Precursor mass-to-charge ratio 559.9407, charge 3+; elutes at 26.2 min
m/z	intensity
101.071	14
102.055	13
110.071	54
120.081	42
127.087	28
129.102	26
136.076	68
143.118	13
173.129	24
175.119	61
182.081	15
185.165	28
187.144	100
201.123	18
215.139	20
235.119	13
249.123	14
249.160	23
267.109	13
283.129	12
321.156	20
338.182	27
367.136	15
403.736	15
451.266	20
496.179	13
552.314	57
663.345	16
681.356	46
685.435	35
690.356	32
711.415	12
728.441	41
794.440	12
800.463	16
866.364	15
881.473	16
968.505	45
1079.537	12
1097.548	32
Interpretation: TLDNHESSLETLYR (99%)
Formula: C71H112N20O27
Precursor error: -0.2 ppm
Matched intensity: 65%
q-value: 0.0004
Organism: Scylla paramamosain
Order taken from the database: T1-L2, D3-H5
Ions assigned: 175.12 is y1 +R; 338.18 is y2 +Y; 451.27 is y3 +L; 552.31 is y4 +T; 681.36 is y5 +E; 794.44 is y6 +L; 881.47 is y7 +S; 968.51 is y8 +S; 1097.55 is y9 +E; 215.14 is b2 +TL; 321.16 is y2-NH3; 663.35 is y5-H2O; 1079.54 is y9-H2O; 866.36 is b8-H2O; 187.14 is a2; 173.13 is SL-CO internal; 201.12 is SL internal; 267.11 is HE internal; 367.14 is DNH internal; 496.18 is DNHE internal; 102.06 is immonium E; 110.07 is immonium H; 136.08 is immonium Y

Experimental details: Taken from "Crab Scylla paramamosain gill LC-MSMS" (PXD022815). The origin of the sample is Scylla paramamosain. Proteins were proteolysed with trypsin. Fragment spectra were generated by HCD and measured on Orbitrap Fusion Lumos.